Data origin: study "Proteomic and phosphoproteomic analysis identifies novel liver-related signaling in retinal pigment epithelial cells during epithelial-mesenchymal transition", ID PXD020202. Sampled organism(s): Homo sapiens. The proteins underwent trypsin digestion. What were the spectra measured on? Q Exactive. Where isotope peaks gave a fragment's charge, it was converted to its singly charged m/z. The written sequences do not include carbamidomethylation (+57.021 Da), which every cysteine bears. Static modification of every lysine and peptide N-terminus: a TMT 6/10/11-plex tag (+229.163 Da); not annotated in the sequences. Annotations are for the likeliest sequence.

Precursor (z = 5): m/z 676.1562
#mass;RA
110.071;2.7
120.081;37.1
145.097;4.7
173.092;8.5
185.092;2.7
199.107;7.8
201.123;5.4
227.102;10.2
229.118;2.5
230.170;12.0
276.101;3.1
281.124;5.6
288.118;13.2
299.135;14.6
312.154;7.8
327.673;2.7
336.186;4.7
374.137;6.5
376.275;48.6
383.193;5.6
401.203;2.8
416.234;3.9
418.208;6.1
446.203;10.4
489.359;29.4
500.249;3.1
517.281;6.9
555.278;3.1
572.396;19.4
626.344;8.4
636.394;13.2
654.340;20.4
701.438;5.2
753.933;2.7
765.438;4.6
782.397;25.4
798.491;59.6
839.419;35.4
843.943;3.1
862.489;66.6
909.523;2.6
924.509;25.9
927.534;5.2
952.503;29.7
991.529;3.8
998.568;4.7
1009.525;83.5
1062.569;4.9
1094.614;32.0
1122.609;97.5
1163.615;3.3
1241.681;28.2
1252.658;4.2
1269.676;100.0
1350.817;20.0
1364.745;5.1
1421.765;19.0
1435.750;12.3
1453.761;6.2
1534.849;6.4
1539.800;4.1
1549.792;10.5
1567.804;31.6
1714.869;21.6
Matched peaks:
1269.676 b10
1122.609 b9
1009.525 b8
862.489 y5
798.491 y5-CH4SO
376.275 y1
120.081 immonium F
839.419 b6
1094.614 a9
1567.804 b13
952.503 b7
489.359 y2
1241.681 a10
924.509 a7
782.397 b5
1714.869 b14
654.340 b4
572.396 y3-CH4SO
299.135 int. PSN
636.394 y3
288.118 int. TAD
1435.750 b12-H2O
230.170 whole tag
1549.792 b13-H2O
446.203 int. FPSN
227.102 int. EP
173.092 int. TA
626.344 a4
199.107 int. EP-CO
517.281 b3
374.137 int. PEM(ox)
1453.761 b12
281.124 int. PSN-H2O
383.193 b5-NH3^2
201.123 int. VT
701.438 y4-CH4SO
927.534 y6-CH4SO
1062.569 y7
998.568 y7-CH4SO
145.097 int. TA-CO
765.438 y4
1252.658 b10-NH3
1539.800 a13
416.234 b2
991.529 y6
1163.615 y8
401.203 int. TADL
185.092 int. PS
327.673 b4^2
110.071 immonium H
229.118 int. DL
Putative peptide: GETHQGIGLFPSNFVTADLTAEPEM(ox)IK
Reliability: very high
Formula: C145[13C]8H240N34[15N]2O47S | Precursor error: +0.6 ppm | Backbone bonds with an ion: 20 of 26 | Species: Homo sapiens | Neutral mass: 3375.745 Da